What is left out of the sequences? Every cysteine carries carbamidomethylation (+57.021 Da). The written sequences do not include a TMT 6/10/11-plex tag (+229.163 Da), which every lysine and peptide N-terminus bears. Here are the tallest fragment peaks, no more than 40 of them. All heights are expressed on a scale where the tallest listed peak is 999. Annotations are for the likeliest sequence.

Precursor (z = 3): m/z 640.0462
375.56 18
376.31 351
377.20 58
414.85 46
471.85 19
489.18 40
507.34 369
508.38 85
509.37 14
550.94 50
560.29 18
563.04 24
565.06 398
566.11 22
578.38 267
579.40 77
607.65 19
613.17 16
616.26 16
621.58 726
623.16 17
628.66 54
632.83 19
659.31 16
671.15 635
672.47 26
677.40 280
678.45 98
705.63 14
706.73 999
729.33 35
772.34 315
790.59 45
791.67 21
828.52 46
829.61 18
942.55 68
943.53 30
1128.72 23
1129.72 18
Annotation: 376.31 y_1; 507.34 y_2; 578.38 y_3; 677.40 y_4; 790.59 y_5; 729.33 b_5; 828.52 b_6; 414.85 b_6++; 942.55 b_7; 1128.72 b_8; 565.06 b_8++; 621.58 b_9++; 671.15 b_10++; 706.73 b_11++; 772.34 b_12++; 377.20 y_1 13C; 508.38 y_2 13C; 579.40 y_3 13C; 678.45 y_4 13C; 791.67 y_5 13C; 829.61 b_6 13C; 943.53 b_7 13C; 1129.72 b_8 13C
Likeliest peptide: TDVALVNWIVAMK (high)
Modifications: only the fixed ones | Calculated monoisotopic mass: 1917.1163 Da | Precursor error: +0.2 ppm | Share of listed intensity explained: 93% | Cleavages seen: 8 of 12 | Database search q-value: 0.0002 | Observed mass: 1917.117 Da

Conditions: Source organism: Paratrimastix pyriformis. Conditions of this sample: material: cells; tmt channels: differential centrifugation subcellular fractions (LOPIT). Enzyme: trypsin. The instrument in this experiment was Orbitrap Fusion; ions were fragmented by CID. Fragments were measured at unit resolution, so match them within 0.5 m/z.